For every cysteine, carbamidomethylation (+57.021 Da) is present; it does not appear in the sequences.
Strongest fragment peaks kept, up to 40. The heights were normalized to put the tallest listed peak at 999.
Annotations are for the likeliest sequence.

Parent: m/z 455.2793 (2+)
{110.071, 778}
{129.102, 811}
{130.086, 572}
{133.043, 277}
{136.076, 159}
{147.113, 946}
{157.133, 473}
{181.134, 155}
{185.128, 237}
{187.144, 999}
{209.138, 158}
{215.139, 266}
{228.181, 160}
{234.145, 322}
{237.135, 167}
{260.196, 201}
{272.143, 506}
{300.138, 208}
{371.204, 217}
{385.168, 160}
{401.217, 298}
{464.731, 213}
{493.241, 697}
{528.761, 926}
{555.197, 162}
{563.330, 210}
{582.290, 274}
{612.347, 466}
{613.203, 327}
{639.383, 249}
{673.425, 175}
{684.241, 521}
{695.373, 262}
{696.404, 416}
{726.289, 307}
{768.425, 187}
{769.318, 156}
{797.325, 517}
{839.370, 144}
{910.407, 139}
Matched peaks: 110.071 imm H, 129.102 y1-H2O, 130.086 y1-NH3, 147.113 y1, 209.138 a2, 215.139 y4-NH3(2+), 234.145 y2, 237.135 b2, 563.330 b5, 673.425 y6
Best candidate: HVLNVLSK
Chance of being right: 0.99
PTMs: none
Monoisotopic mass: 908.5444 Da
Mass error: -0.3 ppm
Intensity explained: 31%
Bonds covered: 4 of 7
Organism: Equus caballus
Residues whose order the peaks leave open: H1-V2, L3-V5

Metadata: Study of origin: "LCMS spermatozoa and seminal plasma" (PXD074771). Biological source: Equus caballus. The sample: material: seminal plasma. Enzyme: trypsin. Data were collected with HCD fragmentation on Q Exactive HF.